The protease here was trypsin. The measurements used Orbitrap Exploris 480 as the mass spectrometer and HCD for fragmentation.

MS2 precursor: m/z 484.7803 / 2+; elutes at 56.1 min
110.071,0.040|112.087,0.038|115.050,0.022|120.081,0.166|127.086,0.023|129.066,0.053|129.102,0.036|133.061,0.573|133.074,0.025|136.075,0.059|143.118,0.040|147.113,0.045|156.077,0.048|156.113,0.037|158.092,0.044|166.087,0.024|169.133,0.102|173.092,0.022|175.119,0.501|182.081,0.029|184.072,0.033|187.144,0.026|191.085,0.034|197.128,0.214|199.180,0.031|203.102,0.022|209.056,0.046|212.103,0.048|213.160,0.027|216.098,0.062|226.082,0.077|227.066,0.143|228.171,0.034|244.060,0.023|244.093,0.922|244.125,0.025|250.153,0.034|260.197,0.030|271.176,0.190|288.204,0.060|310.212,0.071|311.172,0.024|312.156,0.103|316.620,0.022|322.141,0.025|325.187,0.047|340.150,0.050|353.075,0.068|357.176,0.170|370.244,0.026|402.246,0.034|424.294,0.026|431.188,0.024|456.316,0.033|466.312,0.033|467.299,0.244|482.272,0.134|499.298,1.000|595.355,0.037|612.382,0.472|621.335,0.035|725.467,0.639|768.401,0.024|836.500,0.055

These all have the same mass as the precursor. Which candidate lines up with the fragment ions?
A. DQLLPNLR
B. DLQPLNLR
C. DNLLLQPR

A.

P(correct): 99%
Peaks accounted for: Imm-R-NH3 112.087; y1-NH3+ 158.092; y1+ 175.119; internal-PN 212.103; a2+ 216.098; b2-H2O+ 226.082; b2-NH3+ 227.066; b2+ 244.093; y4++ 250.153; y2-NH3+ 271.176; y2+ 288.204; internal-LPN 325.187; b3-NH3+ 340.150; b3+ 357.176; y3+ 402.246; y4-NH3+ 482.272; y4+ 499.298; y5-NH3+ 595.355; y5+ 612.382; y6+ 725.467; y7-NH3+ 836.500